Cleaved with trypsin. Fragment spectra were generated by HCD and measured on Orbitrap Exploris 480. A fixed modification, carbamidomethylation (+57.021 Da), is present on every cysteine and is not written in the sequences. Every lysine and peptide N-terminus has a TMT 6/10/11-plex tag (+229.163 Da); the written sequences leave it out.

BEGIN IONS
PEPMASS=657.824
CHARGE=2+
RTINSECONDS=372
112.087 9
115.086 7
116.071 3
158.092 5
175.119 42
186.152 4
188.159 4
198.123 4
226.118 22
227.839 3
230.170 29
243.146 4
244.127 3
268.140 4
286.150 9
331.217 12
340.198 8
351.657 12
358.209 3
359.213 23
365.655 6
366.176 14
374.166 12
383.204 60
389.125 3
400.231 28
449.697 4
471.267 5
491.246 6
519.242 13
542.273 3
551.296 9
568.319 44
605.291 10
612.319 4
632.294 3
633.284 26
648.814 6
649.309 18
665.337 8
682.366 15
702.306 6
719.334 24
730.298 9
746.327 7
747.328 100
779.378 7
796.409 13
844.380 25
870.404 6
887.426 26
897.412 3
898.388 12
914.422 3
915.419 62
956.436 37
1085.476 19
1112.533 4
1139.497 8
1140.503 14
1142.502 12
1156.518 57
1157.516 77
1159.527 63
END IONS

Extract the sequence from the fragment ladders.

Precursor m/z 657.824, charge 2+, neutral mass 1313.633 Da.

y fragments, read from the C-terminus, starting with one water and one proton (19.018):
y1 175.119: +156.101 = R
y3 400.231: +225.112 = a gap that fits P + Q (order open)
y4 471.267: +71.036 = A
y5 568.319: +97.052 = P
y6 682.366: +114.047 = N
y7 796.409: +114.043 = N
y8 956.436: +160.027 = C(+57.02)
Difference between MH+ and the last y ion: 358.20 = E with the terminal +229.16

The b ions, taken from the N-terminus, build up from a proton (1.007):
b1 359.213: +358.206 = E with the terminal +229.16
b2 519.242: +160.029 = C(+57.02)
b3 633.284: +114.042 = N
b4 747.328: +114.044 = N
b5 844.380: +97.052 = P
b6 915.419: +71.039 = A
Remaining mass between the last b ion and MH+ - H2O: 381.21 = a gap, left open

Reading, N- to C-terminus: ECNNPA[225.112 Da]R (unresolved stretches are given as masses).

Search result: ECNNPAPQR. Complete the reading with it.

225.112 = PQ (calculated 225.111)
Calculated mass 1313.635 Da; observed 1313.633 Da.

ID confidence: very strong
Fragment annotation: 175.119 is y1 | 400.231 is y3 | 471.267 is y4 | 568.319 is y5 | 682.366 is y6 | 796.409 is y7 | 956.436 is y8 | 359.213 is b1 | 519.242 is b2 | 633.284 is b3 | 747.328 is b4 | 844.380 is b5 | 915.419 is b6 | 158.092 is y1-NH3 | 286.150 is y2-NH3 | 383.204 is y3-NH3 | 551.296 is y5-NH3 | 665.337 is y6-NH3 | 779.378 is y7-NH3 | 730.298 is b4-NH3 | 897.412 is b6-H2O | 898.388 is b6-NH3 | 331.217 is a1 | 491.246 is a2 | 605.291 is a3 | 719.334 is a4 | 887.426 is a6 | 648.814 is parent-H2O(2+) | 649.309 is parent-NH3(2+) | 198.123 is int. PQ-CO | 226.118 is int. PQ | 389.125 is int. CNN | 112.087 is Imm-R-NH3 | 230.170 is whole tag